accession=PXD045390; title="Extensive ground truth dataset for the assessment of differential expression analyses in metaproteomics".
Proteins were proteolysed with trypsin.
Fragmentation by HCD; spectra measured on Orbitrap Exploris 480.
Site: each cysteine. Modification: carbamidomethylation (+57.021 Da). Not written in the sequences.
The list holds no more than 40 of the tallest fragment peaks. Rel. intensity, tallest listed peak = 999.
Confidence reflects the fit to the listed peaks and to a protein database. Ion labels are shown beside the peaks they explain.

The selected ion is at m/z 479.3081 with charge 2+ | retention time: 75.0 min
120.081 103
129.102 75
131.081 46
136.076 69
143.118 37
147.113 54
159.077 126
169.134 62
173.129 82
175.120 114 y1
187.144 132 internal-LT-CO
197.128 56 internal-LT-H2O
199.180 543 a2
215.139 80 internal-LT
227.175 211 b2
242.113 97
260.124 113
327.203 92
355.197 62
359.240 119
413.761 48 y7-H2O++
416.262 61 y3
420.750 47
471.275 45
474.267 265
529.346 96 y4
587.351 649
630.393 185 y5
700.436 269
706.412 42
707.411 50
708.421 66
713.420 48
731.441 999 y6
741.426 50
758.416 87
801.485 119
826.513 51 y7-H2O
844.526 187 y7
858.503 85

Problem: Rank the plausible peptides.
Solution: ILTTLQIR
Confidence: 0.99
Other possibilities: n/a
Looks chimeric with: TGTIIDAIR (2+, m/z 480.28): b2 159.077; b3 260.124; y3 359.240; y4 474.267; y5 587.351; y6 700.436; y7 801.485; y8 858.503